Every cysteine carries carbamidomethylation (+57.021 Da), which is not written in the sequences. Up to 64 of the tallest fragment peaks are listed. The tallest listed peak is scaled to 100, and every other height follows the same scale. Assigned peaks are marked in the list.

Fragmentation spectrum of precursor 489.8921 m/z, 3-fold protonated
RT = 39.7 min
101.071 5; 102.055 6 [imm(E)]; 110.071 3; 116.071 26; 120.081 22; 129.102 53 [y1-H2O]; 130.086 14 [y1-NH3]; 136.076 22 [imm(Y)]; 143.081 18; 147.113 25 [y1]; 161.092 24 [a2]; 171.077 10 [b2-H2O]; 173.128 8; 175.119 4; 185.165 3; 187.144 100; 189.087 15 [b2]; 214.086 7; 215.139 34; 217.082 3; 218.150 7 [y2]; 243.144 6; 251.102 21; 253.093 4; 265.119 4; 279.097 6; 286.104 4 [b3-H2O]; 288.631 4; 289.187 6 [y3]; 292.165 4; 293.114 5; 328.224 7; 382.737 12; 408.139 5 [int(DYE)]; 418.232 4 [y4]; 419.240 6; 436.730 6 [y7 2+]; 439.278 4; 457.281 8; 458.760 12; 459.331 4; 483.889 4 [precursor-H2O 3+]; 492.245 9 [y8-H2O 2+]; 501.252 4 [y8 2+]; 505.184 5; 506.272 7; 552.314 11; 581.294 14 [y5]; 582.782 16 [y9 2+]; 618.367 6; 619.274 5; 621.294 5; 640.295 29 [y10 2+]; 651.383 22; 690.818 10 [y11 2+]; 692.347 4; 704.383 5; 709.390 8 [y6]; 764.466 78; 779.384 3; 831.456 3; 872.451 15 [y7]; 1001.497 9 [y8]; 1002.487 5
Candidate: STDYEYKYEAAK
Conf.: 99%
Other contenders: none in contention
Precursor error: -1.4 ppm | Bond coverage: 11 of 11 | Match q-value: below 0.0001
Probable second peptide in the scan: TILVNKYK (2+, m/z 489.80): b2 215.139, b3 328.224, y4 552.314, y5 651.383, y6 764.466

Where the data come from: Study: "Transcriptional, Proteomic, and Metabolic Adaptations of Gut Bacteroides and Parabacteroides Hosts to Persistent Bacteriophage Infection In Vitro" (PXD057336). The proteins had been digested by trypsin. Spectra from Orbitrap Exploris 480, fragmentation method HCD.